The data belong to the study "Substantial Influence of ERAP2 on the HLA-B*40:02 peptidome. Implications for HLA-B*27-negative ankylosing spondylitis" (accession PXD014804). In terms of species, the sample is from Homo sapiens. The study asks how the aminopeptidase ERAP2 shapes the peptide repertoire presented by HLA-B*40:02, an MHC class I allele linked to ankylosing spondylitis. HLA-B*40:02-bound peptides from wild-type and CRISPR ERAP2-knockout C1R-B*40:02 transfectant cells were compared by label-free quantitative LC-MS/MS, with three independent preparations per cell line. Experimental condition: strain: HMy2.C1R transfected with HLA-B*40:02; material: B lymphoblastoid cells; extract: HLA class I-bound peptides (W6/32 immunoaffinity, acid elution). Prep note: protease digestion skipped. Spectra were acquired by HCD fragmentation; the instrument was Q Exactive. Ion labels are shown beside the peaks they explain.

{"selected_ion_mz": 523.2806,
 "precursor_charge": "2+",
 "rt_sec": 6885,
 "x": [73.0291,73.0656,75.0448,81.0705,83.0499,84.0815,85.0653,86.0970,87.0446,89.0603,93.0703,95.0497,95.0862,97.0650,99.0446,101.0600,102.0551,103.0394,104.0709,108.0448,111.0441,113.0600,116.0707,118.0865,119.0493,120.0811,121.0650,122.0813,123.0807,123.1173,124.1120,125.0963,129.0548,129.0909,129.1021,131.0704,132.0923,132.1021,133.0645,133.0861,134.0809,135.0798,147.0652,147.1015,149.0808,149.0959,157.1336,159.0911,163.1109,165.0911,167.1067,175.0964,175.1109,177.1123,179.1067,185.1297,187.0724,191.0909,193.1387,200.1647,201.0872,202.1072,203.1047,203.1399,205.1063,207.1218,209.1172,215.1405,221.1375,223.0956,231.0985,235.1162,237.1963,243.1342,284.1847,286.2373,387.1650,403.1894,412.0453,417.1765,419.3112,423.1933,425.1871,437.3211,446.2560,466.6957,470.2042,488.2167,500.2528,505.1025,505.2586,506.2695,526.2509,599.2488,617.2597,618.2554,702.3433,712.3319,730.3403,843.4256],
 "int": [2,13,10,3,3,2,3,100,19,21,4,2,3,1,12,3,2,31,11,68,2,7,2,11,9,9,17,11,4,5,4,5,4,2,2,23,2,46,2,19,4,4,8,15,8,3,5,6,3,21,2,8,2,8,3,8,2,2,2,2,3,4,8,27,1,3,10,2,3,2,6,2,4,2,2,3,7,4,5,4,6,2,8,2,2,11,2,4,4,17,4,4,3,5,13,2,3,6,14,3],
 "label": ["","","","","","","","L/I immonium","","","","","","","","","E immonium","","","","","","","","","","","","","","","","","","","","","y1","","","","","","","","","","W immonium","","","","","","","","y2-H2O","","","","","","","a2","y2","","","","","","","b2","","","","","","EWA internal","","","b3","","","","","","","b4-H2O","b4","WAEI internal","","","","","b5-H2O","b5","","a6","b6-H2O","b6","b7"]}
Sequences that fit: {"TEWAEILAL": "99%"}
Modifications: none; Elemental formula: C49H76N10O15; Bonds covered: 7 of 8; Protein match: Protein Aster-A (GRAMD1A, Q96CP6); Position in protein: 661-669; Organism: Homo sapiens; Measured neutral mass: 1044.547 Da; Order not fixed by the main ion series: T1-E2